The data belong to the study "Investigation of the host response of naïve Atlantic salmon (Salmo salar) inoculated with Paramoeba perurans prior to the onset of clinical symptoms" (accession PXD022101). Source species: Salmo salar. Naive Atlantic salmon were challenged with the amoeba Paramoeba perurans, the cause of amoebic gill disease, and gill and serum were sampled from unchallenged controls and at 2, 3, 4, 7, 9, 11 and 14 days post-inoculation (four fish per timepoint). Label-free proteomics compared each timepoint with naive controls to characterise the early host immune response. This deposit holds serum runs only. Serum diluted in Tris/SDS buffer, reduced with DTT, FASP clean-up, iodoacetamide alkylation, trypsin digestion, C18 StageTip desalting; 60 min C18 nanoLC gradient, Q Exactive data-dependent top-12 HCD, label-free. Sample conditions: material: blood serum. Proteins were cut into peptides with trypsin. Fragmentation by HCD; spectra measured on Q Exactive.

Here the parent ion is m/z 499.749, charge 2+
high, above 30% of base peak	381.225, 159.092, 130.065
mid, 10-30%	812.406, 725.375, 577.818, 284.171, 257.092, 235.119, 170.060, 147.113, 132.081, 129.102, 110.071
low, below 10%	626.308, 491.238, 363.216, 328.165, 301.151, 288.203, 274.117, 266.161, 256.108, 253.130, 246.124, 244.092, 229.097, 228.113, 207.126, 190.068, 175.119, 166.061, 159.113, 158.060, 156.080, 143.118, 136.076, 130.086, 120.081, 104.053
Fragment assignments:
147.11 y1 +K
284.17 y2 +H
381.23 y3 +P
626.31 y5 +NM
725.38 y6 +V
812.41 y7 +S
274.12 b2 +WS
129.10 y1-H2O
130.09 y1-NH3
266.16 y2-H2O
363.22 y3-H2O
256.11 b2-H2O
246.12 a2
491.24 precursor-NH3++
207.13 int(PH-CO)
235.12 int(PH)
301.15 int(SVN)
104.05 imm. M
110.07 imm. H
159.09 imm. W
Ranked matches:
  WSVNMPHK (prob. 99%)
Elemental formula: C45H67N13O11S; Intensity explained: 60%; Cleavages seen: 6 of 7; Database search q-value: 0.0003; Measured neutral mass: 997.483 Da